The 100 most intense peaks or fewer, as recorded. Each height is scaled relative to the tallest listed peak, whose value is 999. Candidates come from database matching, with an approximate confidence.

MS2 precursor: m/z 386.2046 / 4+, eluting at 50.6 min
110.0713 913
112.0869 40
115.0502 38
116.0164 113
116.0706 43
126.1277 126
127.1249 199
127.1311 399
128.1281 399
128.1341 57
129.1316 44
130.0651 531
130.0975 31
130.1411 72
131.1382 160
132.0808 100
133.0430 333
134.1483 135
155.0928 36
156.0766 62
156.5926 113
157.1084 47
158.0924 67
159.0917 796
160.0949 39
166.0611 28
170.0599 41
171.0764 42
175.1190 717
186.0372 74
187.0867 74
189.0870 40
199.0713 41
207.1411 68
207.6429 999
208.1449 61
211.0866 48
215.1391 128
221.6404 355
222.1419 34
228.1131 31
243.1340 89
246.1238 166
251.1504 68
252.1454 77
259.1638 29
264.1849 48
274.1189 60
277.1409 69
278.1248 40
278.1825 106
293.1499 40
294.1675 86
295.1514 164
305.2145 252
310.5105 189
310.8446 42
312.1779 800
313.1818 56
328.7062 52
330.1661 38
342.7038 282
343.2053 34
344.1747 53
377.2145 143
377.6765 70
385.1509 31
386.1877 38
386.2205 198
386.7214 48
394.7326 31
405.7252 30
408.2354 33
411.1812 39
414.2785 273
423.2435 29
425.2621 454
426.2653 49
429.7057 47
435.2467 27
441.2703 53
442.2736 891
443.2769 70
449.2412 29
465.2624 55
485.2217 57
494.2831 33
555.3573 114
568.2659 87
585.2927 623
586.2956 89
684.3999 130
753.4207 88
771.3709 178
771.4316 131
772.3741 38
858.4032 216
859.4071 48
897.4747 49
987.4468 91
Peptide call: (tmtpro)-HLESWC(cam)IHR
Confidence: 99%
Alternatives: none in contention
Molecular formula: C62[13C]7H105N19[15N]2O17S
Calculated monoisotopic mass: 1540.7894 Da
Backbone bonds with an ion: 8 of 8
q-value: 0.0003
Residues the ladder does not order: none
Explained peaks: 110.07 = immonium H | 112.09 = immonium R-NH3 | 126.13 = reporter | 127.12 = reporter | 127.13 = reporter | 128.13 = reporter | 128.13 = reporter | 129.13 = reporter | 130.14 = reporter | 131.14 = reporter | 133.04 = immonium C(cam) | 134.15 = reporter | 156.59 = y2++ | 157.11 = y1-H2O+ | 158.09 = y1-NH3+ | 159.09 = immonium W | 160.09 = immonium W iso1 | 175.12 = y1+ | 215.14 = internal-LE-CO | 221.64 = b1++ | 222.14 = b1++ iso1 | 243.13 = internal-LE | 246.12 = internal-SW-CO | 251.15 = internal-IH | 274.12 = internal-SW | 278.18 = b2++ | 293.15 = y4++ | 294.17 = y2-H2O+ | 295.15 = y2-NH3+ | 305.21 = whole tag | 312.18 = y2+ | 313.18 = y2+ iso1 | 330.17 = internal-LES | 342.70 = b3++ | 343.21 = b3++ iso1 | 377.21 = b4-H2O++ | 377.68 = y5-NH3++ | 408.24 = y3-NH3+ | 411.18 = internal-C(cam)IH | 414.28 = a1+ | 425.26 = y3+ | 426.27 = y3+ iso1 | 429.71 = y6++ | 442.27 = b1+ | 443.28 = b1+ iso1 | 485.22 = y7-H2O++ | 555.36 = b2+ | 568.27 = y4-NH3+ | 585.29 = y4+ | 586.30 = y4+ iso1 | 684.40 = b3+ | 753.42 = b4-H2O+ | 771.37 = y5+ | 771.43 = b4+ | 772.37 = y5+ iso1 | 858.40 = y6+ | 859.41 = y6+ iso1 | 987.45 = y7+

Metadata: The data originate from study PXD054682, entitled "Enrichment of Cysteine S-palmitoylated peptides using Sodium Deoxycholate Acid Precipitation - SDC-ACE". Organisms in this study: Acyrthosiphon pisum and Mus musculus. The study introduces SDC-ACE, an enrichment method for S-palmitoylated peptides based on their co-precipitation with sodium deoxycholate under acidic conditions. It is applied to mouse brain, to six mouse tissues compared by TMTpro labelling, and to brains of diabetic db/db mice versus wild type. Recorded for this sample: material: tissue membrane protein fraction (pooled TMT mix of six tissues); tmt channels: kidney, heart, brain, liver, brown adipose tissue, white adipose tissue (2 replicates each), tissue mixture; extract: SDC-ACE enriched de-palmitoylated peptides; method: TMTpro labelling, high pH RP fractionation, Orbitrap Exploris 480, HCD; fraction: high pH fraction 05. The enzyme used for digestion was trypsin. Method used for fragmentation: HCD.